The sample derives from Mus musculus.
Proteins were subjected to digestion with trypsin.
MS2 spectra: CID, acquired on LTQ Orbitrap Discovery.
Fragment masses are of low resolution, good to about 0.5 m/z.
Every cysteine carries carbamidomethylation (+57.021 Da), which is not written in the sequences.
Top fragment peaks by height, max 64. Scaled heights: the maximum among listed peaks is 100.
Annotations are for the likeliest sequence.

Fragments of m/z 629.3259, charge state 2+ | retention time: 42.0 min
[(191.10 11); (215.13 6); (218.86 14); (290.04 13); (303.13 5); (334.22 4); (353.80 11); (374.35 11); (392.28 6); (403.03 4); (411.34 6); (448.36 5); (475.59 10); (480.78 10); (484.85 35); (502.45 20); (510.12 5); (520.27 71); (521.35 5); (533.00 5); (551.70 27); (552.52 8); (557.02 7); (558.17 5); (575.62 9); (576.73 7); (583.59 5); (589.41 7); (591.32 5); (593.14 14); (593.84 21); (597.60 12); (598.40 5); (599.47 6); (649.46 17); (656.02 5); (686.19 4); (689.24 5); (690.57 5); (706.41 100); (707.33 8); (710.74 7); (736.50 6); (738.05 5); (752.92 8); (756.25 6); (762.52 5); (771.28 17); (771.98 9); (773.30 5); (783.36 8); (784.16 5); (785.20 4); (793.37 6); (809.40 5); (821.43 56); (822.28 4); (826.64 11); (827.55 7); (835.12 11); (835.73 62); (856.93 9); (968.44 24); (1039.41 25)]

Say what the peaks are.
[(303.13, "y2"), (374.35, "y3"), (502.45, "y4"), (649.46, "y5"), (706.41, "y6"), (353.80, "y6²⁺"), (821.43, "y7"), (411.34, "y7²⁺"), (968.44, "y8"), (484.85, "y8²⁺"), (1039.41, "y9"), (520.27, "y9²⁺"), (593.84, "y10²⁺"), (290.04, "b3"), (756.25, "b7"), (591.32, "b6-H2O"), (191.10, "a2"), (707.33, "y6 iso1"), (822.28, "y7 iso1")]

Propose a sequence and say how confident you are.
AFAFDGFKAQR (0.99)

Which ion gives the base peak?
m/z 706.41, ion y6, the last 6 residues (GFKAQR), charge 1+.

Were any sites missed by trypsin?
1 in total, after K8.

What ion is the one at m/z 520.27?
The m/z 520.27 peak is y9²⁺, meaning the last 9 residues (AFDGFKAQR), charge 2+.